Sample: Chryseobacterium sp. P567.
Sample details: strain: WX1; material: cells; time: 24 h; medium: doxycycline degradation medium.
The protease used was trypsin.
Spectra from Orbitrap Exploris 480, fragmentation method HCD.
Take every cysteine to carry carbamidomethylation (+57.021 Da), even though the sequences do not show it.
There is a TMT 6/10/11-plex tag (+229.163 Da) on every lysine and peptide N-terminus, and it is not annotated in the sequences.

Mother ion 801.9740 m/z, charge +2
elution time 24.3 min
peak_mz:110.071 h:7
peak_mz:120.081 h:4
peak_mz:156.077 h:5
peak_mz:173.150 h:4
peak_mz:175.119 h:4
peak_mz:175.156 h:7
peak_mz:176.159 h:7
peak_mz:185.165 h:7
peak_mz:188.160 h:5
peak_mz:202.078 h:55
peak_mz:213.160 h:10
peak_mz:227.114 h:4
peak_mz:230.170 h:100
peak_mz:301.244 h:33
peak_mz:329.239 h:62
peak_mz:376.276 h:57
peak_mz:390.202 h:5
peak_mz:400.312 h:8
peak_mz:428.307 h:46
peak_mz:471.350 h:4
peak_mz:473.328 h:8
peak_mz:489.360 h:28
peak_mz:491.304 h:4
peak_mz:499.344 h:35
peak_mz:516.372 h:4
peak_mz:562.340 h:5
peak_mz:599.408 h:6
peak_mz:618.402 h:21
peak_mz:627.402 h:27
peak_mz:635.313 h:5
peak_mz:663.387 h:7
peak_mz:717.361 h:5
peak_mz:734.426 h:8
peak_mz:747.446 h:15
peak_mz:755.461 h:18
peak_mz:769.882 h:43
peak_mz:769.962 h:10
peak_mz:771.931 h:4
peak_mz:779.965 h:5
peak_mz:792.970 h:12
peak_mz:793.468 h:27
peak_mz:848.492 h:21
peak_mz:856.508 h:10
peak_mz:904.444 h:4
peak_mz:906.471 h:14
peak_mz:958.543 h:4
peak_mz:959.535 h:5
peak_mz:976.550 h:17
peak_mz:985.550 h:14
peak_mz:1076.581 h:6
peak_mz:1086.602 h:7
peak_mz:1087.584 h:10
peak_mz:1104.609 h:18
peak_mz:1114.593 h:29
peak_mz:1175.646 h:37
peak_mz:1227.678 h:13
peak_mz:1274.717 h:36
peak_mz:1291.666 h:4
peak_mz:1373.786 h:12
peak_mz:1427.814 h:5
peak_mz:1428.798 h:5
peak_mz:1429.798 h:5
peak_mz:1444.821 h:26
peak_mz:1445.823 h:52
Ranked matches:
1. VVAQQTEEIK 0.99
PTMs: only the fixed ones | Chemical formula: C65[13C]8H125N15[15N]2O22 | Bond coverage: 9 of 9 | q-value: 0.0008 | Protein match: S-adenosylmethionine synthase (metK, A0A411DNV9) | Residues the ladder does not order: none
Matched peaks:
peak_mz:110.071 h:7 ann:?
peak_mz:120.081 h:4 ann:?
peak_mz:156.077 h:5 ann:?
peak_mz:173.150 h:4 ann:?
peak_mz:175.119 h:4 ann:?
peak_mz:175.156 h:7 ann:?
peak_mz:176.159 h:7 ann:?
peak_mz:185.165 h:7 ann:?
peak_mz:188.160 h:5 ann:?
peak_mz:202.078 h:55 ann:?
peak_mz:213.160 h:10 ann:?
peak_mz:227.114 h:4 ann:?
peak_mz:230.170 h:100 ann:cleaved tag
peak_mz:301.244 h:33 ann:a1
peak_mz:329.239 h:62 ann:b1
peak_mz:376.276 h:57 ann:y1
peak_mz:390.202 h:5 ann:?
peak_mz:400.312 h:8 ann:a2
peak_mz:428.307 h:46 ann:b2
peak_mz:471.350 h:4 ann:a3
peak_mz:473.328 h:8 ann:?
peak_mz:489.360 h:28 ann:y2
peak_mz:491.304 h:4 ann:?
peak_mz:499.344 h:35 ann:b3
peak_mz:516.372 h:4 ann:?
peak_mz:562.340 h:5 ann:?
peak_mz:599.408 h:6 ann:a4
peak_mz:618.402 h:21 ann:y3
peak_mz:627.402 h:27 ann:b4
peak_mz:635.313 h:5 ann:?
peak_mz:663.387 h:7 ann:?
peak_mz:717.361 h:5 ann:?
peak_mz:734.426 h:8 ann:?
peak_mz:747.446 h:15 ann:y4
peak_mz:755.461 h:18 ann:b5
peak_mz:769.882 h:43 ann:?
peak_mz:769.962 h:10 ann:?
peak_mz:771.931 h:4 ann:?
peak_mz:779.965 h:5 ann:?
peak_mz:792.970 h:12 ann:precursor-18^2
peak_mz:793.468 h:27 ann:precursor-17^2
peak_mz:848.492 h:21 ann:y5
peak_mz:856.508 h:10 ann:b6
peak_mz:904.444 h:4 ann:?
peak_mz:906.471 h:14 ann:?
peak_mz:958.543 h:4 ann:y6-18
peak_mz:959.535 h:5 ann:?
peak_mz:976.550 h:17 ann:y6
peak_mz:985.550 h:14 ann:b7
peak_mz:1076.581 h:6 ann:?
peak_mz:1086.602 h:7 ann:y7-18
peak_mz:1087.584 h:10 ann:y7-17
peak_mz:1104.609 h:18 ann:y7
peak_mz:1114.593 h:29 ann:b8
peak_mz:1175.646 h:37 ann:y8
peak_mz:1227.678 h:13 ann:b9
peak_mz:1274.717 h:36 ann:y9
peak_mz:1291.666 h:4 ann:?
peak_mz:1373.786 h:12 ann:?
peak_mz:1427.814 h:5 ann:?
peak_mz:1428.798 h:5 ann:?
peak_mz:1429.798 h:5 ann:?
peak_mz:1444.821 h:26 ann:?
peak_mz:1445.823 h:52 ann:?